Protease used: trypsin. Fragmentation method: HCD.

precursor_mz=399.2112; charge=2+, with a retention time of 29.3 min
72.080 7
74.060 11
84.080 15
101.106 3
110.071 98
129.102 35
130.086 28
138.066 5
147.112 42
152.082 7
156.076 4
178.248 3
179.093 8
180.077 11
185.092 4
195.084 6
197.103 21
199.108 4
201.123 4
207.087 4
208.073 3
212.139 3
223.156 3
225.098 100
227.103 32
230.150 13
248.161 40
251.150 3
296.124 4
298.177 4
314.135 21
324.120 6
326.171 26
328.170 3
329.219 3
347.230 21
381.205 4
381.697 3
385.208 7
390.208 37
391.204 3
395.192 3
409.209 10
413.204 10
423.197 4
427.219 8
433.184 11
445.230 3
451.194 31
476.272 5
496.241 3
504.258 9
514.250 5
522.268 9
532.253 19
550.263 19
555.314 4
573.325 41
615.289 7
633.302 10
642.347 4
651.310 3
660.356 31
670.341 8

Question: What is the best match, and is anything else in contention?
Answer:
#1 HSPEVTK (99%)

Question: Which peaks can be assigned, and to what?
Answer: 72.08 [Imm-V] | 74.06 [Imm-T] | 84.08 [Imm-K-NH3] | 101.11 [Imm-K] | 110.07 [Imm-H] | 129.10 [y1-H2O+] | 130.09 [y1-NH3+] | 147.11 [y1+] | 185.09 [int(SP)] | 197.10 [a2+] | 199.11 [int(PE-CO)] | 201.12 [int(VT)] | 207.09 [b2-H2O+] | 225.10 [b2+] | 227.10 [int(PE)] | 230.15 [y2-H2O+] | 248.16 [y2+] | 296.12 [int(SPE-H2O)] | 314.14 [int(SPE)] | 326.17 [int(PEV)] | 329.22 [y3-H2O+] | 347.23 [y3+] | 390.21 [p-H2O++] | 413.20 [int(SPEV)] | 423.20 [a4+] | 427.22 [int(PEVT)] | 433.18 [b4-H2O+] | 451.19 [b4+] | 476.27 [y4+] | 522.27 [a5+] | 532.25 [b5-H2O+] | 550.26 [b5+] | 555.31 [y5-H2O+] | 573.33 [y5+] | 633.30 [b6-H2O+] | 642.35 [y6-H2O+] | 651.31 [b6+] | 660.36 [y6+]

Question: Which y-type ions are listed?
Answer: y1, y2, y3, y4, y5 and y6.